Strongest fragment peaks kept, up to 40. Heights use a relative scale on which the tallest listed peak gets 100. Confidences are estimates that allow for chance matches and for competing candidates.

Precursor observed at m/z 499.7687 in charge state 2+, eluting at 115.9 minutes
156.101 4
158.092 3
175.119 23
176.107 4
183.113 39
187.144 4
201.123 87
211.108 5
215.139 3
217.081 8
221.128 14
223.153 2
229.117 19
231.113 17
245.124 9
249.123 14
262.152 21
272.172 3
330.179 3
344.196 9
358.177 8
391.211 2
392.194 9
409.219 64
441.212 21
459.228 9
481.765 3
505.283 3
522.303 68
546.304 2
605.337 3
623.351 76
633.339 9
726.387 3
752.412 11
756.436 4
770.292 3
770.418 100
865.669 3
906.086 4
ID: EVFTLFSR
ID confidence: 0.99
Modified residues: none | Formula: C47H71N11O13 | Matched intensity: 82%
Annotated peaks: y1+ at 175.12 | y2+ at 262.15 | y3+ at 409.22 | y4+ at 522.30 | y5+ at 623.35 | y6+ at 770.42 | b2+ at 229.12 | y1-NH3+ at 158.09 | y2-NH3+ at 245.12 | y3-H2O+ at 391.21 | y3-NH3+ at 392.19 | y5-H2O+ at 605.34 | y6-H2O+ at 752.41 | b2-H2O+ at 211.11 | b3-H2O+ at 358.18 | b4-H2O+ at 459.23 | a2+ at 201.12 | internal-TL-CO at 187.14 | internal-TL at 215.14 | internal-FT-CO at 221.13 | internal-FT-H2O at 231.11 | internal-FT at 249.12

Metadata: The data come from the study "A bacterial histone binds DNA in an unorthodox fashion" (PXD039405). Recorded for this sample: organism: Bdellovibrio bacteriovorus; material: cells; extract: whole cell extract; method: Q Exactive, HCD, 120 min gradient. Cleavage enzyme: trypsin. The experiment used HCD for fragmentation.